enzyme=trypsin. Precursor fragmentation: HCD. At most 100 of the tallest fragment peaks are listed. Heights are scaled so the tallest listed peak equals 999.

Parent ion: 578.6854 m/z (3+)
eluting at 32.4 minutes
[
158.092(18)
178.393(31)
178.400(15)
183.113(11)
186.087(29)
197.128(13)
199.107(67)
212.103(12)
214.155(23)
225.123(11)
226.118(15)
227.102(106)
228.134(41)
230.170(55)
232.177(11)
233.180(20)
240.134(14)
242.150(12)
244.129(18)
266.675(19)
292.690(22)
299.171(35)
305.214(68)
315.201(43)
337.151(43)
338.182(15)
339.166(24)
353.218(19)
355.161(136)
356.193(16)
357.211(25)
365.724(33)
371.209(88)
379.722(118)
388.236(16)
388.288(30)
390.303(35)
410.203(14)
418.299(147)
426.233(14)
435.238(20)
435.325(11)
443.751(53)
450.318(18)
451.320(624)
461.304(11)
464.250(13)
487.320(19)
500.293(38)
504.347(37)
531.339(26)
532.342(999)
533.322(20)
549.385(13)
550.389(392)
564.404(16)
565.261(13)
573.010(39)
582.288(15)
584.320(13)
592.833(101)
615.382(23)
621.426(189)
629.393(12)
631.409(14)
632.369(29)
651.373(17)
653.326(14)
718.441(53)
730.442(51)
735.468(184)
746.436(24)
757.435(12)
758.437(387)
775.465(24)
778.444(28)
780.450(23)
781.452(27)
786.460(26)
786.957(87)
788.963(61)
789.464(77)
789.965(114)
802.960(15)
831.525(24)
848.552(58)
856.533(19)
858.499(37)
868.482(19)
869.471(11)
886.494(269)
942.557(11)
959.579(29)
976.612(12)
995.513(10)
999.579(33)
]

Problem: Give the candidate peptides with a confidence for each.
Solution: [TMTpro]-LNPEQLNAVK[TMTpro] [near certain]

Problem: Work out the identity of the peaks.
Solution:
  158.092 NA-CO internal
  186.087 NA internal
  199.107 PE-CO internal
  212.103 NP internal
  214.155 QL-CO internal
  227.102 PE internal
  228.134 LN internal
  242.150 QL internal
  299.171 LNA internal
  305.214 tag ion
  337.151 PEQ-H2O internal
  355.161 PEQ internal
  356.193 QLN internal
  390.303 a(1)+
  418.299 b(1)+
  451.320 y(1)+
  504.347 a(2)+
  532.342 b(2)+
  550.389 y(2)+
  573.010 precursor-NH3+++
  582.288 PEQLN internal
  621.426 y(3)+
  629.393 b(3)+
  653.326 PEQLNA internal
  718.441 y(4)-NH3+
  730.442 a(4)+
  735.468 y(4)+
  758.437 b(4)+
  831.525 y(5)-NH3+
  848.552 y(5)+
  858.499 a(5)+
  868.482 b(5)-H2O+
  869.471 b(5)-NH3+
  886.494 b(5)+
  959.579 y(6)-NH3+
  976.612 y(6)+
  999.579 b(6)+

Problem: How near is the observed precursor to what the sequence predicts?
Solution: Theory gives m/z 578.6850; the error is then +0.6 ppm.